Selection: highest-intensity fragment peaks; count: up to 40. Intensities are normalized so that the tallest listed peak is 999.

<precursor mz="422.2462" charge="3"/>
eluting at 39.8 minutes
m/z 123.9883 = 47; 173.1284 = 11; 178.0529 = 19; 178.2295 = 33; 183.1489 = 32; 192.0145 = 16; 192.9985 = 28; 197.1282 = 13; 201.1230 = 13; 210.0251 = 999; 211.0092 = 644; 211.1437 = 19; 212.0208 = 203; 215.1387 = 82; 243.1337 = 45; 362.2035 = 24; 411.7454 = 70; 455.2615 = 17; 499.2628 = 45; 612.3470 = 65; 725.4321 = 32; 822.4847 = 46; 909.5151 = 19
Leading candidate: IELSPIIHAGSK
Assignment confidence: very strong
PTMs: none
Formula: C57H97N15O17
Calculated mass: 1263.7187 Da
Error: -1.5 ppm
Explained intensity: 18%
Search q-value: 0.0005
Residues the ladder does not order: I1-E2, A9-K12
Ion assignments:
m/z 215.1387: a2
m/z 243.1337: b2
m/z 362.2035: y4
m/z 411.7454: y8++
m/z 455.2615: y9++
m/z 499.2628: y5
m/z 612.3470: y6
m/z 725.4321: y7
m/z 822.4847: y8
m/z 909.5151: y9

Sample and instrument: The sample originates from Magallana hongkongensis. Larval shell proteins resuspended in 8 M urea, reduced with TCEP, alkylated with iodoacetamide, quenched with DTT, trypsin digested, C18 desalted; nanoLC (Ultimate 3000) with Orbitrap Fusion Lumos MS/MS. Conditions of this sample: material: larval shell; time: larva. The proteins underwent trypsin digestion. Fragmentation: HCD; instrument: Orbitrap Fusion Lumos.